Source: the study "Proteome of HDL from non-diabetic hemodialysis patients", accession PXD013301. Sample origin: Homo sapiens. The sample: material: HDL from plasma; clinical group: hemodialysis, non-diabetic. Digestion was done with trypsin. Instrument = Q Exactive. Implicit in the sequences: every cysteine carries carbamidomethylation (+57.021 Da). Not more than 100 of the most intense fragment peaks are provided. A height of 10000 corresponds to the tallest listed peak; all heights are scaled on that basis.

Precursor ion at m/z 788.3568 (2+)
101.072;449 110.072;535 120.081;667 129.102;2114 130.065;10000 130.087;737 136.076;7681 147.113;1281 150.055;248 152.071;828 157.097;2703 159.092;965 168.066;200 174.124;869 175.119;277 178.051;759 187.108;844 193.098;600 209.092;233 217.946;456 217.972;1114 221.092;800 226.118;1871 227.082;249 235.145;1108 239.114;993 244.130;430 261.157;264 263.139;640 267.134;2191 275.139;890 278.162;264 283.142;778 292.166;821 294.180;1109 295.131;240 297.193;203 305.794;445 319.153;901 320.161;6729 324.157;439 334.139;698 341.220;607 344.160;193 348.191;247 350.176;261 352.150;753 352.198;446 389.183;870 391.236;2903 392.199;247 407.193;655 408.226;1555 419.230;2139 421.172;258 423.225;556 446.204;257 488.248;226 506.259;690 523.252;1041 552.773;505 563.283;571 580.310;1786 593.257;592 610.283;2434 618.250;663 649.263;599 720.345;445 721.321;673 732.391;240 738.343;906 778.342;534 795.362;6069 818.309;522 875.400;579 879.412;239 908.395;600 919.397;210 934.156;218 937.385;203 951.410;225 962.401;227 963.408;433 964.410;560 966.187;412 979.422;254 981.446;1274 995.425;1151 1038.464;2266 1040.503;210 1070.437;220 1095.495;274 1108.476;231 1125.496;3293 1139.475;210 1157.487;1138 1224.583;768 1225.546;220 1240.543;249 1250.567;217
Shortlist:
#1 VGYVSGW[+31.9898]GQSDNFK [55%]
Neutral mass: 1574.699 Da
Peak assignments: y1 = 147.113 | y2 = 294.180 | y3 = 408.226 | y4 = 523.252 | y5 = 610.283 | y6 = 738.343 | y7 = 795.362 | y10 = 1157.487 | b2 = 157.097 | b3 = 320.161 | b4 = 419.230 | b5 = 506.259 | b6 = 563.283 | y1-NH3 = 130.087 | y5-NH3 = 593.257 | y6-NH3 = 721.321 | y7-NH3 = 778.342 | y7-H2O++ = 389.183 | y8-H2O = 995.425 | y10-H2O = 1139.475 | b5-H2O = 488.248 | a2 = 129.102 | a3 = 292.166 | a4 = 391.236 | internal VS = 187.108 | internal GY-CO = 193.098 | internal GY = 221.092 | internal VSG-H2O = 226.118 | internal YV-CO = 235.145 | internal VSG = 244.130 | internal YV = 263.139 | internal GYVS = 407.193 | imm(Q) = 101.072 | imm(F) = 120.081 | imm(Y) = 136.076 | imm(W) = 159.092